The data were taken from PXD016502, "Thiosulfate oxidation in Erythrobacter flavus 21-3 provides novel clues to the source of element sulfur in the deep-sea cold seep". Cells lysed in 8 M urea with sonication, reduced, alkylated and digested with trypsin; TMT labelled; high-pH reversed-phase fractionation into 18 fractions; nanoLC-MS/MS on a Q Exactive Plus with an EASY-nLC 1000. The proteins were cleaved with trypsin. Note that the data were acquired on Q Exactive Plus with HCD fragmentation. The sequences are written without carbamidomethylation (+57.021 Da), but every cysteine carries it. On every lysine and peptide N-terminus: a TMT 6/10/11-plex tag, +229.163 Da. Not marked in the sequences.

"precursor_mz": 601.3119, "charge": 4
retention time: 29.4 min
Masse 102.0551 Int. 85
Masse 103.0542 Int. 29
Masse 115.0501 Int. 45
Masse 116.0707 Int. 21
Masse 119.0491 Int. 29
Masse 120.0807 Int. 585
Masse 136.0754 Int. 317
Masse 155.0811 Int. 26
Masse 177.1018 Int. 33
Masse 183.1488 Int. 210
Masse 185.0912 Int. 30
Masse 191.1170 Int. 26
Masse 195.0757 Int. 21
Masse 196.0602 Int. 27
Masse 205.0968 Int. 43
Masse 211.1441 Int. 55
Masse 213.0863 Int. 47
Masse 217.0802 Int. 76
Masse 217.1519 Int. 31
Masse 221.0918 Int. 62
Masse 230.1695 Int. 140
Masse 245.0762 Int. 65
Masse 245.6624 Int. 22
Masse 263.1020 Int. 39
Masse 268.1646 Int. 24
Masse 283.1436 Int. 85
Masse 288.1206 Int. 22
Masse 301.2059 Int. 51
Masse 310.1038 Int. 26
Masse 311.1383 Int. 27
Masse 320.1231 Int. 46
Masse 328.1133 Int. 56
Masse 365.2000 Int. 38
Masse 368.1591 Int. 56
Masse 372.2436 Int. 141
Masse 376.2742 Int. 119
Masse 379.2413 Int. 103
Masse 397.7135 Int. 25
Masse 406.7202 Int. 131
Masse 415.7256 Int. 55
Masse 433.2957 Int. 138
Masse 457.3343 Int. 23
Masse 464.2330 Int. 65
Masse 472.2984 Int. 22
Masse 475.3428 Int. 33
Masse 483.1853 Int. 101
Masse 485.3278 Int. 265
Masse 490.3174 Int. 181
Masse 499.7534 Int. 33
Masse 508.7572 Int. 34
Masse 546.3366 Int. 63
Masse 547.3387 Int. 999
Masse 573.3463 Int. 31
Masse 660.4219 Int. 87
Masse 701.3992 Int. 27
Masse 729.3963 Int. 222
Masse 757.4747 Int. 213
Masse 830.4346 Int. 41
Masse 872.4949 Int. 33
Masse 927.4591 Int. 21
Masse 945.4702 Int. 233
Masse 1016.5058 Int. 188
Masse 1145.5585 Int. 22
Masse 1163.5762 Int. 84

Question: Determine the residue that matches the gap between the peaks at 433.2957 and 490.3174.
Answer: The step is 57.0217; glycine (G) has residue mass 57.0215 and matches it.

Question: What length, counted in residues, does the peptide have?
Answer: 19 residues.

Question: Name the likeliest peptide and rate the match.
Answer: AAIDETDAFYGFDPIGGGK
Probability correct: 0.99

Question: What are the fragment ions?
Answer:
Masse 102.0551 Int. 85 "Imm-E"
Masse 103.0542 Int. 29 "?"
Masse 115.0501 Int. 45 "internal GG"
Masse 116.0707 Int. 21 "?"
Masse 119.0491 Int. 29 "?"
Masse 120.0807 Int. 585 "Imm-F"
Masse 136.0754 Int. 317 "Imm-Y"
Masse 155.0811 Int. 26 "?"
Masse 177.1018 Int. 33 "internal GF-28"
Masse 183.1488 Int. 210 "internal PI-28"
Masse 185.0912 Int. 30 "internal DP-28"
Masse 191.1170 Int. 26 "?"
Masse 195.0757 Int. 21 "?"
Masse 196.0602 Int. 27 "?"
Masse 205.0968 Int. 43 "internal GF"
Masse 211.1441 Int. 55 "internal PI"
Masse 213.0863 Int. 47 "internal DP"
Masse 217.0802 Int. 76 "internal TD"
Masse 217.1519 Int. 31 "y2^2+"
Masse 221.0918 Int. 62 "internal YG"
Masse 230.1695 Int. 140 "cleaved tag"
Masse 245.0762 Int. 65 "internal DE"
Masse 245.6624 Int. 22 "y3^2+"
Masse 263.1020 Int. 39 "internal FD"
Masse 268.1646 Int. 24 "internal PIG"
Masse 283.1436 Int. 85 "internal FY-28"
Masse 288.1206 Int. 22 "internal TDA"
Masse 301.2059 Int. 51 "b1"
Masse 310.1038 Int. 26 "?"
Masse 311.1383 Int. 27 "internal FY"
Masse 320.1231 Int. 46 "internal GFD"
Masse 328.1133 Int. 56 "?"
Masse 365.2000 Int. 38 "?"
Masse 368.1591 Int. 56 "internal FYG"
Masse 372.2436 Int. 141 "b2"
Masse 376.2742 Int. 119 "y1"
Masse 379.2413 Int. 103 "y6^2+"
Masse 397.7135 Int. 25 "?"
Masse 406.7202 Int. 131 "?"
Masse 415.7256 Int. 55 "?"
Masse 433.2957 Int. 138 "y2"
Masse 457.3343 Int. 23 "a3"
Masse 464.2330 Int. 65 "?"
Masse 472.2984 Int. 22 "?"
Masse 475.3428 Int. 33 "?"
Masse 483.1853 Int. 101 "internal YGFD"
Masse 485.3278 Int. 265 "b3"
Masse 490.3174 Int. 181 "y3"
Masse 499.7534 Int. 33 "?"
Masse 508.7572 Int. 34 "?"
Masse 546.3366 Int. 63 "?"
Masse 547.3387 Int. 999 "y4"
Masse 573.3463 Int. 31 "?"
Masse 660.4219 Int. 87 "y5"
Masse 701.3992 Int. 27 "a5"
Masse 729.3963 Int. 222 "b5"
Masse 757.4747 Int. 213 "y6"
Masse 830.4346 Int. 41 "?"
Masse 872.4949 Int. 33 "y7"
Masse 927.4591 Int. 21 "b7-18"
Masse 945.4702 Int. 233 "b7"
Masse 1016.5058 Int. 188 "b8"
Masse 1145.5585 Int. 22 "b9-18"
Masse 1163.5762 Int. 84 "b9"